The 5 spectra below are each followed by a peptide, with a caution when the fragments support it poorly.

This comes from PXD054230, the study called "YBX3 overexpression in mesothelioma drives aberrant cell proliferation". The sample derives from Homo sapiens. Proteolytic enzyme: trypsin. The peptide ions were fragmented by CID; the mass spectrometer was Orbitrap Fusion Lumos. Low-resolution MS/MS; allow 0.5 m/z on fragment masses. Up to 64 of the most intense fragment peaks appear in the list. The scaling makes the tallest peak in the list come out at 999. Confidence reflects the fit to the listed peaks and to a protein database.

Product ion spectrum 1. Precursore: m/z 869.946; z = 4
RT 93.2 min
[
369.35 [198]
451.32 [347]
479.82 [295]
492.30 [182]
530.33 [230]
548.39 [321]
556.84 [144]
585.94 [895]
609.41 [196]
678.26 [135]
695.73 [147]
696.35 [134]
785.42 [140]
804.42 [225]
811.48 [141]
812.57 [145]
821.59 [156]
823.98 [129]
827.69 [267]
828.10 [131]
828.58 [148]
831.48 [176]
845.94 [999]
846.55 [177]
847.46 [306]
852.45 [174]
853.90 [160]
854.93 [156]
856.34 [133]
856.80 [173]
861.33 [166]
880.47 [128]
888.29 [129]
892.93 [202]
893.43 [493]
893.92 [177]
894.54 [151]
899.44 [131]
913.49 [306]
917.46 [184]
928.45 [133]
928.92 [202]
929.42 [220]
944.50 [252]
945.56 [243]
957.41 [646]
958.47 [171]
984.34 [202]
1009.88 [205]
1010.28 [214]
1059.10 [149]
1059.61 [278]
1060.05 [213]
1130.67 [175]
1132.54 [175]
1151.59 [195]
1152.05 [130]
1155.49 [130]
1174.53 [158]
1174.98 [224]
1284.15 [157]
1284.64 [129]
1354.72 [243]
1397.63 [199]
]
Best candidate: [TMTpro]-VGEAGLLSVDC[Carbamidomethyl]SEAGPGALGLEAVSDSGTK[TMTpro], carrying a sodium ion in place of a proton (+21.982 Da) at an undetermined site
Probability: 0.40
Alternatives: other (confidence 0.60)
Fragment ions:
[
369.35 [198] "?"
451.32 [347] "y1"
479.82 [295] "?"
492.30 [182] "?"
530.33 [230] "?"
548.39 [321] "?"
556.84 [144] "?"
585.94 [895] "?"
609.41 [196] "y3"
678.26 [135] "?"
695.73 [147] "?"
696.35 [134] "y4"
785.42 [140] "?"
804.42 [225] "?"
811.48 [141] "y5"
812.57 [145] "?"
821.59 [156] "?"
823.98 [129] "?"
827.69 [267] "?"
828.10 [131] "?"
828.58 [148] "?"
831.48 [176] "b6"
845.94 [999] "?"
846.55 [177] "?"
847.46 [306] "?"
852.45 [174] "?"
853.90 [160] "?"
854.93 [156] "?"
856.34 [133] "?"
856.80 [173] "?"
861.33 [166] "?"
880.47 [128] "y6-H2O"
888.29 [129] "?"
892.93 [202] "?"
893.43 [493] "y16 2+"
893.92 [177] "?"
894.54 [151] "?"
899.44 [131] "?"
913.49 [306] "?"
917.46 [184] "?"
928.45 [133] "?"
928.92 [202] "y17 2+"
929.42 [220] "?"
944.50 [252] "b7"
945.56 [243] "?"
957.41 [646] "?"
958.47 [171] "?"
984.34 [202] "?"
1009.88 [205] "?"
1010.28 [214] "?"
1059.10 [149] "?"
1059.61 [278] "?"
1060.05 [213] "?"
1130.67 [175] "b9"
1132.54 [175] "?"
1151.59 [195] "?"
1152.05 [130] "?"
1155.49 [130] "?"
1174.53 [158] "y21 2+"
1174.98 [224] "?"
1284.15 [157] "?"
1284.64 [129] "?"
1354.72 [243] "?"
1397.63 [199] "?"
]

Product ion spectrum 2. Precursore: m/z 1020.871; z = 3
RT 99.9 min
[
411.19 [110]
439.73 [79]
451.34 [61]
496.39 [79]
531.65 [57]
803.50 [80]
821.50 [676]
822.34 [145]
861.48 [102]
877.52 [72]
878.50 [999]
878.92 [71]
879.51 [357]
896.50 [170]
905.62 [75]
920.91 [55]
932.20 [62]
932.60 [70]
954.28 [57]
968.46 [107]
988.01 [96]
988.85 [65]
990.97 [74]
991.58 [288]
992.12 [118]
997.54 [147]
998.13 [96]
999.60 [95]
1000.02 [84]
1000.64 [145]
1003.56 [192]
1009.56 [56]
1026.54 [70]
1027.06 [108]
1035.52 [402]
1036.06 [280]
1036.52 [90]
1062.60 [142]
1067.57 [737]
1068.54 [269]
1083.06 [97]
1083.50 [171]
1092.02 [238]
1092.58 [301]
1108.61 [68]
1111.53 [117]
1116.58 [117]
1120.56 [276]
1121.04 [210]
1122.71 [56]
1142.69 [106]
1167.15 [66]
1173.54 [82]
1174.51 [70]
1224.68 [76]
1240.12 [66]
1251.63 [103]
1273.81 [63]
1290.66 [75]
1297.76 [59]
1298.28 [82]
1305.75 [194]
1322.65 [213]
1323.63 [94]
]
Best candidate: [TMTpro]-YLDSLGNPSAN[Deamidated]GLYDLALGPADSK[TMTpro]
Probability: 0.80
Alternatives: other (confidence 0.20)
Fragment ions:
[
411.19 [110] "y5 2+"
439.73 [79] "y6 2+"
451.34 [61] "y1"
496.39 [79] "y7 2+"
531.65 [57] "?"
803.50 [80] "?"
821.50 [676] "y5"
822.34 [145] "y5 M+1"
861.48 [102] "?"
877.52 [72] "?"
878.50 [999] "y6"
878.92 [71] "?"
879.51 [357] "?"
896.50 [170] "b5"
905.62 [75] "y15 2+"
920.91 [55] "?"
932.20 [62] "?"
932.60 [70] "?"
954.28 [57] "?"
968.46 [107] "?"
988.01 [96] "?"
988.85 [65] "?"
990.97 [74] "b16-H2O 2+"
991.58 [288] "y7"
992.12 [118] "?"
997.54 [147] "y17 2+"
998.13 [96] "?"
999.60 [95] "?"
1000.02 [84] "b16 2+"
1000.64 [145] "?"
1003.56 [192] "?"
1009.56 [56] "?"
1026.54 [70] "b17-H2O 2+"
1027.06 [108] "?"
1035.52 [402] "b17 2+"
1036.06 [280] "?"
1036.52 [90] "?"
1062.60 [142] "y8"
1067.57 [737] "b7"
1068.54 [269] "b7 M+1"
1083.06 [97] "y19 2+ or b18-H2O 2+"
1083.50 [171] "?"
1092.02 [238] "b18 2+"
1092.58 [301] "?"
1108.61 [68] "?"
1111.53 [117] "b19-H2O 2+"
1116.58 [117] "?"
1120.56 [276] "b19 2+"
1121.04 [210] "?"
1122.71 [56] "?"
1142.69 [106] "?"
1167.15 [66] "?"
1173.54 [82] "?"
1174.51 [70] "?"
1224.68 [76] "?"
1240.12 [66] "?"
1251.63 [103] "b9"
1273.81 [63] "?"
1290.66 [75] "y10"
1297.76 [59] "?"
1298.28 [82] "?"
1305.75 [194] "b23 2+ or b10-NH3"
1322.65 [213] "b10"
1323.63 [94] "b10 M+1"
]

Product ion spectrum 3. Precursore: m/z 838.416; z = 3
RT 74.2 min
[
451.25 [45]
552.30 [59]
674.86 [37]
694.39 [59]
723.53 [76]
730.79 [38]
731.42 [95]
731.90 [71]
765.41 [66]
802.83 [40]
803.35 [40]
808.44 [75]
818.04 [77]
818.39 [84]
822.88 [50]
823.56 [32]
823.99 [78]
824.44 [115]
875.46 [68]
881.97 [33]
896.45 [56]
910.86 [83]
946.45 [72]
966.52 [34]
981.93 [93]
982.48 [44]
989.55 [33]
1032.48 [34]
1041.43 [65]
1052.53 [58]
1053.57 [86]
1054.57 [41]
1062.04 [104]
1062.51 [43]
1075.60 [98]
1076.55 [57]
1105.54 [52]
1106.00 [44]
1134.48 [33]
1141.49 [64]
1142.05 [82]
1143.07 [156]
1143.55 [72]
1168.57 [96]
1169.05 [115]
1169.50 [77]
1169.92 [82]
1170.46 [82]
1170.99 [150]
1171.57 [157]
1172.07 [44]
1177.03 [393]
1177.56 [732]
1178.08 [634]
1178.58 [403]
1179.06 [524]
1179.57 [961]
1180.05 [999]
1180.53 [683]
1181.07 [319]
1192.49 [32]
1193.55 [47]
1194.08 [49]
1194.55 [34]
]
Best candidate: [TMTpro]-SC[Carbamidomethyl]AAAGTEC[Carbamidomethyl]LISGWGNTK[TMTpro] with a sodium ion in place of a proton (+21.982 Da) (unlocalised)
Probability: 0.40
Alternatives: other (confidence 0.60)
Fragment ions:
[
451.25 [45] "y1"
552.30 [59] "?"
674.86 [37] "?"
694.39 [59] "b4"
723.53 [76] "y4"
730.79 [38] "?"
731.42 [95] "?"
731.90 [71] "?"
765.41 [66] "b5"
802.83 [40] "?"
803.35 [40] "?"
808.44 [75] "?"
818.04 [77] "?"
818.39 [84] "?"
822.88 [50] "?"
823.56 [32] "?"
823.99 [78] "?"
824.44 [115] "?"
875.46 [68] "?"
881.97 [33] "?"
896.45 [56] "?"
910.86 [83] "y14 2+"
946.45 [72] "?"
966.52 [34] "y6"
981.93 [93] "y16 2+ or b16 2+"
982.48 [44] "?"
989.55 [33] "?"
1032.48 [34] "?"
1041.43 [65] "?"
1052.53 [58] "?"
1053.57 [86] "y7"
1054.57 [41] "y7 M+1"
1062.04 [104] "?"
1062.51 [43] "?"
1075.60 [98] "?"
1076.55 [57] "?"
1105.54 [52] "?"
1106.00 [44] "?"
1134.48 [33] "?"
1141.49 [64] "?"
1142.05 [82] "?"
1143.07 [156] "?"
1143.55 [72] "?"
1168.57 [96] "?"
1169.05 [115] "?"
1169.50 [77] "?"
1169.92 [82] "?"
1170.46 [82] "?"
1170.99 [150] "?"
1171.57 [157] "?"
1172.07 [44] "?"
1177.03 [393] "?"
1177.56 [732] "?"
1178.08 [634] "?"
1178.58 [403] "?"
1179.06 [524] "?"
1179.57 [961] "?"
1180.05 [999] "?"
1180.53 [683] "?"
1181.07 [319] "?"
1192.49 [32] "?"
1193.55 [47] "?"
1194.08 [49] "?"
1194.55 [34] "?"
]

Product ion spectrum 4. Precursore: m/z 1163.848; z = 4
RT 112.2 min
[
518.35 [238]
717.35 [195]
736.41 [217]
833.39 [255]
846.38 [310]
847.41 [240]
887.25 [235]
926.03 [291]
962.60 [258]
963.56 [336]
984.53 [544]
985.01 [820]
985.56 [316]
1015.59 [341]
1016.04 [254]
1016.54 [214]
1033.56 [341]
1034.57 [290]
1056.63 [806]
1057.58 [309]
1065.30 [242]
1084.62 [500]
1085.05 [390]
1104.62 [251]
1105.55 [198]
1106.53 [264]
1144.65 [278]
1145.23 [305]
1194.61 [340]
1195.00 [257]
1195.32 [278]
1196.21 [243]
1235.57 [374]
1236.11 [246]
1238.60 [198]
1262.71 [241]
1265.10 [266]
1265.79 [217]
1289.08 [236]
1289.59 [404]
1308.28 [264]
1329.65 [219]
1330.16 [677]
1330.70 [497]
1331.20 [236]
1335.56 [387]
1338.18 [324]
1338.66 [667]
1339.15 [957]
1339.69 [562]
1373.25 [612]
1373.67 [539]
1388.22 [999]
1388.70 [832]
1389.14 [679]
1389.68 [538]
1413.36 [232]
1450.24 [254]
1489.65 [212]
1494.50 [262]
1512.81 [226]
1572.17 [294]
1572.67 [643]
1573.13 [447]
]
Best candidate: [TMTpro]-EELDK[TMTpro]YWSQQIEESTTVVTTQSAEVGAAETTLTELR isolated at M+1
Probability: 0.80
Alternatives: other (confidence 0.20)
Fragment ions:
[
518.35 [238] "y4"
717.35 [195] "?"
736.41 [217] "?"
833.39 [255] "y7"
846.38 [310] "?"
847.41 [240] "?"
887.25 [235] "?"
926.03 [291] "?"
962.60 [258] "y8"
963.56 [336] "?"
984.53 [544] "?"
985.01 [820] "?"
985.56 [316] "?"
1015.59 [341] "?"
1016.04 [254] "?"
1016.54 [214] "?"
1033.56 [341] "y9"
1034.57 [290] "?"
1056.63 [806] "?"
1057.58 [309] "?"
1065.30 [242] "?"
1084.62 [500] "?"
1085.05 [390] "?"
1104.62 [251] "y10"
1105.55 [198] "y10 M+1"
1106.53 [264] "?"
1144.65 [278] "?"
1145.23 [305] "?"
1194.61 [340] "?"
1195.00 [257] "?"
1195.32 [278] "?"
1196.21 [243] "?"
1235.57 [374] "?"
1236.11 [246] "?"
1238.60 [198] "y24-H2O 2+ or b15 2+"
1262.71 [241] "?"
1265.10 [266] "?"
1265.79 [217] "?"
1289.08 [236] "b16 2+"
1289.59 [404] "?"
1308.28 [264] "?"
1329.65 [219] "?"
1330.16 [677] "?"
1330.70 [497] "?"
1331.20 [236] "?"
1335.56 [387] "?"
1338.18 [324] "b17 2+"
1338.66 [667] "?"
1339.15 [957] "?"
1339.69 [562] "?"
1373.25 [612] "?"
1373.67 [539] "?"
1388.22 [999] "?"
1388.70 [832] "?"
1389.14 [679] "?"
1389.68 [538] "?"
1413.36 [232] "?"
1450.24 [254] "?"
1489.65 [212] "?"
1494.50 [262] "?"
1512.81 [226] "?"
1572.17 [294] "?"
1572.67 [643] "b7"
1573.13 [447] "?"
]

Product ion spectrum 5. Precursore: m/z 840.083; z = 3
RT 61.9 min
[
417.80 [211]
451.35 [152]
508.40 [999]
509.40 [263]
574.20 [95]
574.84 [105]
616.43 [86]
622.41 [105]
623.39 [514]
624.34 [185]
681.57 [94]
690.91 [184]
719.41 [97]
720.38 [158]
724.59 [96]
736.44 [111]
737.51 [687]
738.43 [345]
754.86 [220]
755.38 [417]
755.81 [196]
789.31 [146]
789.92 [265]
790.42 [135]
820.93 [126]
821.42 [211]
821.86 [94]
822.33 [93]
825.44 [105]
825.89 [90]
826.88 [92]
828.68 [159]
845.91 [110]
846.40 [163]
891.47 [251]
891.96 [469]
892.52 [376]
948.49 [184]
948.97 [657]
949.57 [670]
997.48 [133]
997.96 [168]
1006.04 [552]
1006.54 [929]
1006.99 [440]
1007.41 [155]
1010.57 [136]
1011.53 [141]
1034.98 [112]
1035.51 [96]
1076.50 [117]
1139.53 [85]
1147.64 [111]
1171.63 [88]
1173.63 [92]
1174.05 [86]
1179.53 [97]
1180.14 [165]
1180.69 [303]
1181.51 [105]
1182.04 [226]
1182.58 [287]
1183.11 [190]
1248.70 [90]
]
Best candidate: [TMTpro]-EREDEIATMEC[Carbamidomethyl]INN[Deamidated]GK[TMTpro]
Probability: 0.95
Alternatives: -
Cleavages seen: 11 of 15; Protein match: 4-trimethylaminobutyraldehyde dehydrogenase (ALDH9A1, P49189); Protein positions: 86-101
Fragment ions:
[
417.80 [211] "b4 2+"
451.35 [152] "y1"
508.40 [999] "y2"
509.40 [263] "y2 M+1"
574.20 [95] "?"
574.84 [105] "?"
616.43 [86] "?"
622.41 [105] "?"
623.39 [514] "y3"
624.34 [185] "y3 M+1"
681.57 [94] "b9-H2O 2+"
690.91 [184] "?"
719.41 [97] "b3"
720.38 [158] "y4-NH3"
724.59 [96] "?"
736.44 [111] "?"
737.51 [687] "y4"
738.43 [345] "y4 M+1"
754.86 [220] "b10 2+"
755.38 [417] "?"
755.81 [196] "?"
789.31 [146] "?"
789.92 [265] "?"
790.42 [135] "?"
820.93 [126] "?"
821.42 [211] "?"
821.86 [94] "?"
822.33 [93] "?"
825.44 [105] "?"
825.89 [90] "?"
826.88 [92] "?"
828.68 [159] "?"
845.91 [110] "?"
846.40 [163] "?"
891.47 [251] "b12 2+ or y13-H2O 2+"
891.96 [469] "?"
892.52 [376] "?"
948.49 [184] "b13 2+"
948.97 [657] "?"
949.57 [670] "?"
997.48 [133] "?"
997.96 [168] "?"
1006.04 [552] "b14 2+"
1006.54 [929] "?"
1006.99 [440] "?"
1007.41 [155] "?"
1010.57 [136] "y6"
1011.53 [141] "?"
1034.98 [112] "?"
1035.51 [96] "?"
1076.50 [117] "b6"
1139.53 [85] "y7"
1147.64 [111] "b7"
1171.63 [88] "?"
1173.63 [92] "?"
1174.05 [86] "?"
1179.53 [97] "?"
1180.14 [165] "?"
1180.69 [303] "?"
1181.51 [105] "?"
1182.04 [226] "?"
1182.58 [287] "?"
1183.11 [190] "?"
1248.70 [90] "b8"
]